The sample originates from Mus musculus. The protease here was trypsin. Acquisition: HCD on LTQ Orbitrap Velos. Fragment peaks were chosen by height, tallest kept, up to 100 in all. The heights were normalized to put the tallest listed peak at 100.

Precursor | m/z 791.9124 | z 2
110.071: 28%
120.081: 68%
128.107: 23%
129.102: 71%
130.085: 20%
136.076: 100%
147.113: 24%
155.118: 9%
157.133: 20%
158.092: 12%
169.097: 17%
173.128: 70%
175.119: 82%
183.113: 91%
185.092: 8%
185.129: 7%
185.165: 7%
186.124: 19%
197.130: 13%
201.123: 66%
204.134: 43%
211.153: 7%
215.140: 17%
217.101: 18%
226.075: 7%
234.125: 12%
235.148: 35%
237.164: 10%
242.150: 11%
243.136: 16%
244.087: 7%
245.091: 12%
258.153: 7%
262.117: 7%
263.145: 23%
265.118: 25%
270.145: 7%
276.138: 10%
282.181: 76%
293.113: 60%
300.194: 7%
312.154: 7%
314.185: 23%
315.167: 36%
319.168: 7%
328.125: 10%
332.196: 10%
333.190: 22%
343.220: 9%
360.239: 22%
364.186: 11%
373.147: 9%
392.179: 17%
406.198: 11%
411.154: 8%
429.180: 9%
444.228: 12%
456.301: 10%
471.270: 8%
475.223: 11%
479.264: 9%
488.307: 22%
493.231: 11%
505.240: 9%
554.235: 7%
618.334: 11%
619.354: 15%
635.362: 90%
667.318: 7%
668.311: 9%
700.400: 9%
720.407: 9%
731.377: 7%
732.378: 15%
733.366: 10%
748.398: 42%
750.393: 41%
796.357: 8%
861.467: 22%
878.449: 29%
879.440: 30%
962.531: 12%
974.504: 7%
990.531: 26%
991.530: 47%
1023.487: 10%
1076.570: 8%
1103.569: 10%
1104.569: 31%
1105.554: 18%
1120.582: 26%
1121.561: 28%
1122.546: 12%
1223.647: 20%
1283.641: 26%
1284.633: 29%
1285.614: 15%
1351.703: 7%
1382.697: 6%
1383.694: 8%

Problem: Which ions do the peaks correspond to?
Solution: y1 at 175.119 | y3 at 360.239 | y5 at 635.362 | y7 at 878.449 | y8 at 991.530 | y9 at 1120.582 | y10 at 1283.641 | y11 at 1382.697 | b2 at 201.123 | b3 at 300.194 | y1-17 at 158.092 | y4-17 at 471.270 | y5-17 at 618.334 | y6-17 at 732.378 | y8-17 at 974.504 | y12-18^2 at 733.366 | b2-18 at 183.113 | b3-18 at 282.181 | a2 at 173.128 | int GK at 186.124 | int EL-28 at 215.140 | int NF-28 at 234.125 | int EL at 243.136 | int NF at 262.117 | int YE-28 at 265.118 | int YE at 293.113 | int QGK at 314.185 | int TVY at 364.186 | int VYE at 392.179 | int YEL at 406.198 | int TVYE at 493.231 | imm(F) at 120.081 | imm(Y) at 136.076 | y11+i at 1383.694

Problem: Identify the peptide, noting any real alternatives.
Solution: VTVYELENFQGKR
P(correct): 0.99

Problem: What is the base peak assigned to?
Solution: The signal at m/z 136.076 is annotated imm(Y): the immonium ion of tyrosine.

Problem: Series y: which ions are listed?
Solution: y1, y3, y5, y7, y8, y9, y10 and y11.

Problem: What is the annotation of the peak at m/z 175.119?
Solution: Assignment for m/z 175.119: y1, i.e. the last residue (R), charge 1+.

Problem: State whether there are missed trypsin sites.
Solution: After K12; 1 in total.